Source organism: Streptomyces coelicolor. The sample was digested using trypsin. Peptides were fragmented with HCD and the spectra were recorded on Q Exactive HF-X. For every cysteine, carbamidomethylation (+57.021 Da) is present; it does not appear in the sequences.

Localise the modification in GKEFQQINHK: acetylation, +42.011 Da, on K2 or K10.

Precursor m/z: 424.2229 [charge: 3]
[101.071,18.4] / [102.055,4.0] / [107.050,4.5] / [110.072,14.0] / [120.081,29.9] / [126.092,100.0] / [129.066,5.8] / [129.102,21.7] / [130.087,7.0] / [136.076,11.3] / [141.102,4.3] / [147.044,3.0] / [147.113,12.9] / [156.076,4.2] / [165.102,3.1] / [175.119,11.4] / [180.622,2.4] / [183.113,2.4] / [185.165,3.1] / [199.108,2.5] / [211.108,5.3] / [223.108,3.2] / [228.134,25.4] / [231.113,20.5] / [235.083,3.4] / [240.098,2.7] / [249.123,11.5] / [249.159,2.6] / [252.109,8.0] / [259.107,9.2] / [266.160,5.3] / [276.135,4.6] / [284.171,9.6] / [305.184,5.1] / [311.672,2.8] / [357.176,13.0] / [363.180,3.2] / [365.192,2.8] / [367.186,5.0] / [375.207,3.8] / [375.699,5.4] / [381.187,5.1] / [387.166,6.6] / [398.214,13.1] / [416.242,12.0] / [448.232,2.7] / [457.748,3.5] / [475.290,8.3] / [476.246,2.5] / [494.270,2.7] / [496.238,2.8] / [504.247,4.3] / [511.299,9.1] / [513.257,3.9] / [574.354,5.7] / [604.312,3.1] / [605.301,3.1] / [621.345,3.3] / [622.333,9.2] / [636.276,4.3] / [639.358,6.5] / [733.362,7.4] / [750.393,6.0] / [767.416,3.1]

The modified residue is K2: GK[Acetyl]EFQQINHK. Putting the modification on K2 matches b2 at 228.134, b3 at 357.176 and y3 at 398.214; putting it on K10 does not.

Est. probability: 0.99
Peak assignments:
mz,ion
147.113,y1
284.171,y2
398.214,y3
511.299,y4
639.358,y5
767.416,y6
457.748,y7++
228.134,b2
357.176,b3
504.247,b4
129.102,y1-H2O
130.087,y1-NH3
266.160,y2-H2O
381.187,y3-NH3
494.270,y4-NH3
622.333,y5-NH3
311.672,y5-NH3++
750.393,y6-NH3
375.699,y6-NH3++
513.257,y8-H2O++
211.108,b2-NH3
365.192,internal INH
101.071,Q immonium
102.055,E immonium
110.072,H immonium
120.081,F immonium
126.092,K(ac)-NH3 immonium